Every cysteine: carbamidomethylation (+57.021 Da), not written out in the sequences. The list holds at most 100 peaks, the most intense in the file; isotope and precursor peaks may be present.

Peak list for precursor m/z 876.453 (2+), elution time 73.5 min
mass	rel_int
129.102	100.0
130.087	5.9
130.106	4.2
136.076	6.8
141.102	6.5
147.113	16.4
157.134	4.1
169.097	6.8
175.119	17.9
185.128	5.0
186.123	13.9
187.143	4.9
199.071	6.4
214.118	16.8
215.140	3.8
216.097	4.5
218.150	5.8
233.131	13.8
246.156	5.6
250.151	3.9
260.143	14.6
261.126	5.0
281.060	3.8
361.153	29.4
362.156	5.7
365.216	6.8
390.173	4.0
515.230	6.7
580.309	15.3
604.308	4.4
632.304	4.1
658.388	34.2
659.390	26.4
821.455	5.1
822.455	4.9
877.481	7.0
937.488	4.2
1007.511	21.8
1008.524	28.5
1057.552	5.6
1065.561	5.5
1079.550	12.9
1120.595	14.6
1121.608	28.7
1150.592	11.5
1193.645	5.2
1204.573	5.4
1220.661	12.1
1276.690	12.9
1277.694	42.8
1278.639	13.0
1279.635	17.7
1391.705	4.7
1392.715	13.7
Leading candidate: ESMKGVLADIQSGAFAK
Chance of being right: 99%
Other contenders: none
Chemical formula: C76H126N20O25S; Matched intensity: 34%; Bond coverage: 8 of 16; Measured neutral mass: 1750.891 Da
Fragment annotation: 147.113 is y_1, 218.150 is y_2, 365.216 is y_3, 580.309 is y_6, 821.455 is y_8, 1007.511 is y_10, 1120.595 is y_11, 1276.690 is y_13, 632.304 is b_6, 129.102 is y_1-H2O, 130.087 is y_1-NH3, 199.071 is b_2-H2O, 515.230 is b_5-H2O, 604.308 is a_6, 130.106 is y_1-H2O M+1, 822.455 is y_8 M+1

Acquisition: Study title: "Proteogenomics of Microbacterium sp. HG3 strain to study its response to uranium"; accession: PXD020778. The material is from Microbacterium sp. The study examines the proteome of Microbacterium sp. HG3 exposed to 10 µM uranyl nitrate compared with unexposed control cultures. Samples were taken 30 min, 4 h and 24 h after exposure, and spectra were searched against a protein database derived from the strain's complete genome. Conditions of this sample: strain: HG3. Proteins were cut into peptides with trypsin. The instrument was Q Exactive HF.